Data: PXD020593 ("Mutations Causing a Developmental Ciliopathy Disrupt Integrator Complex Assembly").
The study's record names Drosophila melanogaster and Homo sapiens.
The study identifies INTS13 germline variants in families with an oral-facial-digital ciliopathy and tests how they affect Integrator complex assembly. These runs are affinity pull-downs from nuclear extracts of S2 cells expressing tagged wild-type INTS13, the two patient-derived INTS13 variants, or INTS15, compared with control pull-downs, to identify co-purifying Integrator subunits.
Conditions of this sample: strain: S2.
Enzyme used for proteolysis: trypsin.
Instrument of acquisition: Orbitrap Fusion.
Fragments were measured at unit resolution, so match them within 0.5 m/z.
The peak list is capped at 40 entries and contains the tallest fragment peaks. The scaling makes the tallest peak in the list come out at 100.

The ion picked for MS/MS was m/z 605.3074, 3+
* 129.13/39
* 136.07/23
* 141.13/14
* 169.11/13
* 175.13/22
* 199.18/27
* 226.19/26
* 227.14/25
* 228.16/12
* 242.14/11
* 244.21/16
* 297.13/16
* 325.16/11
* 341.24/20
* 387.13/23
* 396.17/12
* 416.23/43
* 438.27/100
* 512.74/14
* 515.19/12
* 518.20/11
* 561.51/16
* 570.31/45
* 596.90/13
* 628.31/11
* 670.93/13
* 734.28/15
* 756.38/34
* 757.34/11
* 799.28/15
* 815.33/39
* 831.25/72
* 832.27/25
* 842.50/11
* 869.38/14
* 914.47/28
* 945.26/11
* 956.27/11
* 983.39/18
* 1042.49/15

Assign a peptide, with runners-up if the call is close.
LKLESGQINPESMPDR (firm, 99%)

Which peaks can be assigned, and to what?
* 175.13 = y1
* 387.13 = y3
* 518.20 = y4
* 734.28 = y6
* 831.25 = y7
* 416.23 = y7++
* 945.26 = y8
* 242.14 = b2
* 628.31 = b6
* 756.38 = b7
* 869.38 = b8
* 983.39 = b9
* 757.34 = b7 isotope
* 832.27 = y7 isotope

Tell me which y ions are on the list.
y1, y3, y4, y6, y7 and y8.